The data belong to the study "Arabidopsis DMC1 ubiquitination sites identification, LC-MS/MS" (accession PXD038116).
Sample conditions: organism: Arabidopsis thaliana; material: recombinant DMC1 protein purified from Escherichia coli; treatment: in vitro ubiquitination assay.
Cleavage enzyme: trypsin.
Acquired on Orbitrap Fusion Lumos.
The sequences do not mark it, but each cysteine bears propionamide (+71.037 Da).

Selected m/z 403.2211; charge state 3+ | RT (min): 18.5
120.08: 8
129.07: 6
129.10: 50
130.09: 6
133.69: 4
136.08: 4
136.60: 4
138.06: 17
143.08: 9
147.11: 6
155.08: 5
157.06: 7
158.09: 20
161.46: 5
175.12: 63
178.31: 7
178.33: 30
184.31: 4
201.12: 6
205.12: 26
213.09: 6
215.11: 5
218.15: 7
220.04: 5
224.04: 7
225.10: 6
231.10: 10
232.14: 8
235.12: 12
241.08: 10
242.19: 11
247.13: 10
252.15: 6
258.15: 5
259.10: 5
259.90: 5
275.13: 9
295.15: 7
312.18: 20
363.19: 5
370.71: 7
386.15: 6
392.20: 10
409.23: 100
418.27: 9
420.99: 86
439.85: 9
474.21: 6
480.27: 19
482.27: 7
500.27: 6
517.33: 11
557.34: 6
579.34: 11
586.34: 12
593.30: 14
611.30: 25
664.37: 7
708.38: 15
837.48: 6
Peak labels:
y1-NH3+	158.09
y1+	175.12
y3++	205.12
a2+	231.10
int. PH	235.12
b2-H2O+	241.08
int. IK	242.19
int. KE	258.15
b2+	259.10
y2-NH3+	295.15
y2+	312.18
y3-NH3+	392.20
y3+	409.23
y4+	480.27
b4-H2O+	482.27
b4+	500.27
y5+	579.34
b5-H2O+	611.30
y6+	708.38
Candidate: EEIKEVAPHR
Probability: 0.99
Competing matches: nothing close
Mods: none
Calculated monoisotopic mass: 1206.6357 Da
Precursor mass error: +4.8 ppm
Backbone bonds with an ion: 7 of 9
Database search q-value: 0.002
Precursor neutral mass: 1206.641 Da